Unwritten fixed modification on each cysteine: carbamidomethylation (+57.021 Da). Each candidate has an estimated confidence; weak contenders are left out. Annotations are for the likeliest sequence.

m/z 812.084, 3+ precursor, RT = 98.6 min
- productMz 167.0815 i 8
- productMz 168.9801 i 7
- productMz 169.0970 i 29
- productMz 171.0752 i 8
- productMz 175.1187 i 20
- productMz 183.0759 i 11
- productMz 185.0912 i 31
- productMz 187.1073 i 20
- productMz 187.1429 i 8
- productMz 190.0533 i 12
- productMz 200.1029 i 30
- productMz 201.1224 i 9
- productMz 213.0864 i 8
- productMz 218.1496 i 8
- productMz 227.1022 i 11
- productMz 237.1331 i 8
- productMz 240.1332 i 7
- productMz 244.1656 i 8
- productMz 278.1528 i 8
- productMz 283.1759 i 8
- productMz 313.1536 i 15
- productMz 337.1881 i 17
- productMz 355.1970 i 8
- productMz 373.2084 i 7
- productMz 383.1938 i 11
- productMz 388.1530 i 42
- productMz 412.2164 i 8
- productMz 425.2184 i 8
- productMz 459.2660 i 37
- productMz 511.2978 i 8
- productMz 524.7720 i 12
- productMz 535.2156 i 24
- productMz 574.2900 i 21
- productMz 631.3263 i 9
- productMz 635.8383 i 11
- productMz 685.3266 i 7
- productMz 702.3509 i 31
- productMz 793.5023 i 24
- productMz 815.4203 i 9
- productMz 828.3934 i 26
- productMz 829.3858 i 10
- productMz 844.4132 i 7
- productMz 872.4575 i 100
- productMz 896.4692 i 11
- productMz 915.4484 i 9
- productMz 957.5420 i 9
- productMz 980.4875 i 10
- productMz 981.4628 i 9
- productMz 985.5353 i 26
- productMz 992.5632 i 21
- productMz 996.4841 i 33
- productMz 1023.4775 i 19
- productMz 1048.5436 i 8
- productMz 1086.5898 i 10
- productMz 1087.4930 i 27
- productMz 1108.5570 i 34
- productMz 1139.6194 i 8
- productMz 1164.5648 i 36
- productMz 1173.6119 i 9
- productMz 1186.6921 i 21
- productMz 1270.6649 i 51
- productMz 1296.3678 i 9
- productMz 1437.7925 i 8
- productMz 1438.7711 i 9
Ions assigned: internal PS-H2O = 167.08 | internal PA = 169.10 | y1 = 175.12 | internal PS = 185.09 | internal EP = 227.10 | internal APA = 240.13 | internal PAPA = 337.19 | internal KEP = 355.20 | y4 = 459.27 | y5 = 574.29 | b13 2+ = 631.33 | y12 2+ = 635.84 | y6-NH3 = 685.33 | y6 = 702.35 | b8 = 828.39 | y8 = 872.46 | y9 = 985.54 | b10 = 996.48 | y10 = 1086.59 | b12 = 1164.56 | y11 = 1173.61 | y12 = 1270.66 | y14 = 1438.77
Best candidate: MKEPSSPAPAPAPSTLGLQDGNLR (prob. 90%)
Elemental formula: C104H172N30O35S; Calculated mass: 2433.2322 Da; Precursor neutral mass: 2433.230 Da

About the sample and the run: Species in the dataset: Macaca mulatta and Rattus norvegicus. Recorded for this sample: material: dorsolateral prefrontal cortex; time: 15.5 years of age; age group: young; extract: heat-stable fraction, total lysate (unenriched). The protease here was trypsin. Instrument of acquisition: Q Exactive.